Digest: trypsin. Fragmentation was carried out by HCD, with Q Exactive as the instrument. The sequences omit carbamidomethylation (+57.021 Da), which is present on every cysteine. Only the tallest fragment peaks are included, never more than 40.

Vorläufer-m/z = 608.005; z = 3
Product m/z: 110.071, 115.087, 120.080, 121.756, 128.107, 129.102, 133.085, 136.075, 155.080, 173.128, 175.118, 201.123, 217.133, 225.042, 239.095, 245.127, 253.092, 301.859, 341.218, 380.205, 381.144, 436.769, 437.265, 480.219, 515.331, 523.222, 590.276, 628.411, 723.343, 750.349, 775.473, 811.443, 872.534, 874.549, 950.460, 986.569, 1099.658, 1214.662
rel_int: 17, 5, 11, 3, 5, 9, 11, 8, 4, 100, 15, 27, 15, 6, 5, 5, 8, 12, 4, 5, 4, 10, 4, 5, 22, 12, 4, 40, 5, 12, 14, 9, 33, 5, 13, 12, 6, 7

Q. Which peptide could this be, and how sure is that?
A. TVAAQHDLNPFLNLLR
Conf.: high
Lower-ranked matches: n/a

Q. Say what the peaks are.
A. 110.071 imm(H), 120.080 imm(F), 173.128 a2+, 175.118 y1+, 201.123 b2+, 217.133 internal PF-CO, 245.127 internal PF, 253.092 internal HD, 341.218 internal LNL, 436.769 y7++, 480.219 internal HDLN, 515.331 y4+, 628.411 y5+, 723.343 b7+, 775.473 y6+, 811.443 y14++, 872.534 y7+, 950.460 b9+, 986.569 y8+, 1099.658 y9+

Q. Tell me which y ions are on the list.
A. y1, y4, y5, y6, y7, y8, y9 and y14.

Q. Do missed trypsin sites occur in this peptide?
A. Missed sites: 0.